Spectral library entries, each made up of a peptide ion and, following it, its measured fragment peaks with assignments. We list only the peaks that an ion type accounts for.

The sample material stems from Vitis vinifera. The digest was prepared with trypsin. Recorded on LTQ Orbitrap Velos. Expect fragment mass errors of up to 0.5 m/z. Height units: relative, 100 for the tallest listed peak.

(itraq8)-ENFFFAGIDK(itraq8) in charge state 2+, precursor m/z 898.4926
406.26/12 <a1>
434.26/80 <b1>
451.31/98 <y1>
520.30/13 <a2>
530.27/4 <b2-H2O>
548.29/66 <b2>
566.33/28 <y2>
667.37/55 <a3>
678.32/5 <b3-NH3>
679.48/7 <y3>
695.38/91 <b3>
736.49/49 <y4>
807.53/40 <y5>
814.43/36 <a4>
825.45/7 <b4-NH3>
842.45/96 <b4>
889.82/52 <precursor-H2O 2+>
954.60/41 <y6>
961.51/21 <a5>
972.50/7 <b5-NH3>
989.54/68 <b5>
1032.60/7 <a6>
1060.58/55 <b6>
1101.67/23 <y7>
1117.59/39 <b7>
1202.65/6 <a8>
1230.67/32 <b8>
1248.71/22 <y8>
1328.77/9 <b9-NH3>
1345.71/100 <b9>
1362.77/52 <y9>
Certainty: near certain, 99%

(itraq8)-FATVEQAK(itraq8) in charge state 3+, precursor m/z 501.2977
261.70/6 <y2 2+>
325.75/6 <y3 2+>
353.20/14 <b4-H2O 2+>
362.21/7 <b4 2+>
381.47/10 <y4-H2O 2+>
390.32/5 <y4 2+>
417.76/3 <b5-H2O 2+>
424.28/2 <a1>
426.77/20 <b5 2+>
439.85/3 <y5 2+>
451.35/100 <y1>
490.74/27 <b6 2+ or y6 2+>
522.35/72 <y2>
526.29/70 <b7 2+ or y7 2+>
596.37/4 <a3>
606.36/45 <b3-H2O>
624.37/55 <b3>
632.42/5 <y3-H2O>
633.40/15 <y3-NH3>
650.43/27 <y3>
705.43/8 <b4-H2O>
723.47/42 <b4>
761.46/8 <y4-H2O>
779.47/19 <y4>
852.51/28 <b5>
878.53/2 <y5>
980.59/5 <b6>
Certainty: near certain, 99%

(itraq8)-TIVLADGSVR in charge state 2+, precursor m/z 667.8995
158.11/5 <y1-NH3>
175.12/21 <y1>
257.16/7 <y2-NH3>
400.23/5 <y4-H2O>
406.28/18 <b1>
418.27/100 <y4>
491.35/4 <a2>
501.29/7 <b2-H2O>
516.25/4 <y5-NH3>
519.36/18 <b2>
533.27/7 <y5>
590.44/3 <a3>
600.41/2 <b3-H2O>
604.33/16 <y6>
618.45/25 <b3>
659.07/77 <precursor-H2O 2+>
717.42/29 <y7>
731.55/11 <b4>
802.60/3 <b5>
816.49/35 <y8>
899.69/3 <b6-H2O>
917.69/37 <b6>
929.59/44 <y9>
974.65/2 <b7>
Certainty: near certain, 99%

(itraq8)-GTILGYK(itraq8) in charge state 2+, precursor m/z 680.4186
136.08/44 <immonium Y>
362.22/37 <b1>
435.30/12 <a2>
449.20/12 <y5 2+>
451.33/79 <y1>
463.29/74 <b2>
548.38/33 <a3>
558.35/16 <b3-H2O>
576.37/63 <b3>
614.39/7 <y2>
661.44/7 <a4>
671.67/100 <precursor-H2O 2+>
689.47/52 <b4>
746.48/30 <b5>
784.54/33 <y4>
897.70/5 <y5>
909.56/33 <b6>
Certainty: very likely, 90%

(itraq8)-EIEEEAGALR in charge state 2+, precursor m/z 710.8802
158.10/4 <y1-NH3>
175.12/24 <y1>
271.18/5 <y2-NH3>
288.21/2 <y2>
406.27/3 <a1>
416.29/4 <y4>
434.27/40 <b1>
470.28/2 <y5-NH3>
487.31/25 <y5>
519.37/3 <a2>
547.34/16 <b2>
548.43/2 <b2 13C>
616.39/17 <y6>
676.40/14 <b3>
701.80/20 <precursor-H2O 2+>
745.44/19 <y7>
805.50/11 <b4>
856.46/6 <y8-H2O>
874.48/26 <y8>
906.48/2 <a5>
934.53/19 <b5>
969.62/7 <y9-H2O>
987.57/54 <y9>
1005.62/4 <b6>
1044.54/2 <b7-H2O>
1062.55/9 <b7>
1116.61/100 <b8-NH3>
1133.59/8 <b8>
1246.62/5 <b9>
Certainty: near certain, 99%

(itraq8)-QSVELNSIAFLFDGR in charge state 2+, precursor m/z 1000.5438
158.09/8 <y1-NH3>
175.12/14 <y1>
215.11/6 <y2-NH3>
232.14/100 <y2>
330.14/6 <y3-NH3>
347.17/6 <y3>
405.27/7 <a1>
433.28/48 <b1>
492.30/8 <a2>
494.27/10 <y4>
502.29/9 <b2-H2O>
520.31/25 <b2>
591.38/7 <a3>
601.34/4 <b3-H2O>
607.33/12 <y5>
619.38/17 <b3>
748.42/27 <b4>
754.46/14 <y6>
825.45/26 <y7>
844.51/1 <b5-NH3>
861.54/13 <b5>
938.59/3 <y8>
975.66/6 <b6>
1025.56/15 <y9>
1044.56/8 <b7-H2O>
1062.60/13 <b7>
1139.59/26 <y10>
1157.76/6 <b8-H2O>
1175.70/3 <b8>
1246.80/6 <b9>
1252.69/35 <y11>
1381.71/43 <y12>
1393.76/6 <b10>
1480.82/24 <y13>
1507.01/3 <b11>
1567.83/80 <y14>
1769.00/12 <b13>
Certainty: near certain, 99%